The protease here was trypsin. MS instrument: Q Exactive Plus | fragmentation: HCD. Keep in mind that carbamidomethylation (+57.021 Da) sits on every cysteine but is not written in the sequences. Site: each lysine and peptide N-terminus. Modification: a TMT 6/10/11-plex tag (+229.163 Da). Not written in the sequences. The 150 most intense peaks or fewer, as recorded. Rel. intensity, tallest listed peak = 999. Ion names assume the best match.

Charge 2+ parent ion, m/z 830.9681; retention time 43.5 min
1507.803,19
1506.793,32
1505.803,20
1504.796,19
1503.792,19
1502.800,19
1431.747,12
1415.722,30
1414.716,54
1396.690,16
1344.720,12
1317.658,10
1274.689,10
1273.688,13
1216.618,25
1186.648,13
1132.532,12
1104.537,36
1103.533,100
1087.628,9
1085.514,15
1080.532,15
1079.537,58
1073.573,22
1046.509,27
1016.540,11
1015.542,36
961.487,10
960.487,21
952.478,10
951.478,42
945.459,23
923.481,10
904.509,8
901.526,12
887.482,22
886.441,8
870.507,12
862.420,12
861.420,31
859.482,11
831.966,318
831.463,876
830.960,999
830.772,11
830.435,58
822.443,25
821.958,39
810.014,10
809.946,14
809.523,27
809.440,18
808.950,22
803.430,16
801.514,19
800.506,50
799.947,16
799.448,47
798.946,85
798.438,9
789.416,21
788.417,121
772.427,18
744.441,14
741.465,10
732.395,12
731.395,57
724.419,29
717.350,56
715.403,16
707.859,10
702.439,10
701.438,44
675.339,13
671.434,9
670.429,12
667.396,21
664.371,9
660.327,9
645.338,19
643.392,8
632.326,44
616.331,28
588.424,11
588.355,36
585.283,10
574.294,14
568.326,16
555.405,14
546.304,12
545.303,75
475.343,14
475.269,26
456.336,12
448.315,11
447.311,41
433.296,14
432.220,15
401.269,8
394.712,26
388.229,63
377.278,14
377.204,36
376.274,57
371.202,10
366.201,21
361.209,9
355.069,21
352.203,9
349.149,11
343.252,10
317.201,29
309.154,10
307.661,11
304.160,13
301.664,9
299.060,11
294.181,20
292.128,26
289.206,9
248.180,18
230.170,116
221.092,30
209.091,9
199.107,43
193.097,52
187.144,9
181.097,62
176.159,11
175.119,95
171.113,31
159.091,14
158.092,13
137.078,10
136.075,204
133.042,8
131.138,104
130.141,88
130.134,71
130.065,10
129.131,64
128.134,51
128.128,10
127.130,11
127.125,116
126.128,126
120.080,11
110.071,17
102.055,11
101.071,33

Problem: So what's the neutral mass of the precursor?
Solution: 1659.922 Da, found by subtracting 1.00728 from the m/z and multiplying the difference by 2.

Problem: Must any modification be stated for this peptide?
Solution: Modifications to report: none.

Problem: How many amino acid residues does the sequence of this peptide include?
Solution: The peptide is 14 residues long.

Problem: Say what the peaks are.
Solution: 830.960 precursor 2+, 831.463 precursor 2+ M+1, 831.966 precursor 2+ M+2, 126.128 reporter ion, 127.125 reporter ion, 230.170 intact tag, 131.138 reporter ion, 175.119 y(1), 130.141 reporter ion, 130.134 reporter ion, 129.131 reporter ion, 388.229 y(4), 128.134 reporter ion, 800.506 b(6), 701.438 b(5), 821.958 precursor-H2O 2+, 588.355 b(4), 861.420 y(8), 317.201 b(1), 475.269 b(3), 822.443 precursor-NH3 2+, 1073.573 y(10), 960.487 y(9), 801.514 b(6) M+1, 159.091 imm(W), 574.294 y(6), 675.339 y(7), 1186.648 y(11), 1273.688 b(10), 158.092 y(1)-NH3, 862.420 y(8) M+1, 1344.720 y(13), 127.130 reporter ion, 102.055 imm(E), 1274.689 b(10) M+1, 702.439 b(5) M+1, 128.128 reporter ion, 961.487 y(9) M+1, 371.202 y(4)-NH3, 1087.628 b(8), 289.206 a(1)

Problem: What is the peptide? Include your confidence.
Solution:
1. SGTLLVWTGEGGVR	99%
Likely also present: M(ox)PSAVGYQPTLGTDLGDLQER, charge 3, m/z 831.76; its peaks: 304.160 y(2), 432.220 y(3), 545.303 y(4), 632.326 b(4), 660.327 y(5), 717.350 y(6), 731.395 b(5), 788.417 b(6), 830.435 y(7), 945.459 y(8), 951.478 b(7), 1046.509 y(9), 1079.537 b(8), 1103.533 y(10), 1216.618 y(11), 1317.658 y(12), 1414.716 y(13)